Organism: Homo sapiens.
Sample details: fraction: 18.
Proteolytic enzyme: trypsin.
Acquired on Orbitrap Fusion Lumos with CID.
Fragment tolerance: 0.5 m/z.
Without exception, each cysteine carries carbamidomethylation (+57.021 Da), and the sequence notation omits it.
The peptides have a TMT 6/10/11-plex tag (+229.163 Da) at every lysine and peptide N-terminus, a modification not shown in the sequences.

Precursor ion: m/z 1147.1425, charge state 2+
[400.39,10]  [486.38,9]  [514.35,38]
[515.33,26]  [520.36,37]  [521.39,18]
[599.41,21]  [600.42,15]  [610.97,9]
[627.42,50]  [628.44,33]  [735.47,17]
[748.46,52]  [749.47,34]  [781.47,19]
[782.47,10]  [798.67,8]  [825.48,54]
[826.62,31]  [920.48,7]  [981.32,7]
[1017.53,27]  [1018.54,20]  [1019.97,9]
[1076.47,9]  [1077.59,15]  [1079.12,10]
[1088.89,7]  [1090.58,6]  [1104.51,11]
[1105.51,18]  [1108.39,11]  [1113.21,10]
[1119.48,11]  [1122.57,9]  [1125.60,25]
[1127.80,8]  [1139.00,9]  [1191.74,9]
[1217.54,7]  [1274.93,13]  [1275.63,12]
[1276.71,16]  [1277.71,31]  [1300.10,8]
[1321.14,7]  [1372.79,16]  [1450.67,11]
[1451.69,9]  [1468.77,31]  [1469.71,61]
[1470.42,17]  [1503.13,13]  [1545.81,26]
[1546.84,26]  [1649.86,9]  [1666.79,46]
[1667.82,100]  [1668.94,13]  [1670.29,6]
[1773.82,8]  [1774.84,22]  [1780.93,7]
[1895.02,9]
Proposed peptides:
1. GINLPTPPGLSPGDLDVFVR, very strong
Elemental formula: C102[13C]4H170N25[15N]O30
Calculated monoisotopic mass: 2292.2681 Da
Bonds covered: 10 of 19
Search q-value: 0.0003
From protein: Coiled-coil and C2 domain-containing protein 1A (CC2D1A, Q6P1N0)
Species: Homo sapiens
What each peak is: 520.36: y4+, 748.46: y6+, 920.48: y8+, 1017.53: y9+, 1104.51: y10+, 1217.54: y11+, 1468.77: y14+, 1666.79: y16+, 400.39: b2+, 514.35: b3+, 627.42: b4+, 825.48: b6+, 1276.71: b11+, 1545.81: b14+, 1773.82: b16+, 1450.67: y14-H2O+, 1649.86: y16-NH3+, 486.38: a3+, 599.41: a4+, 826.62: b6+ isotope, 1018.54: y9+ isotope, 1451.69: y14-H2O+ isotope, 1546.84: b14+ isotope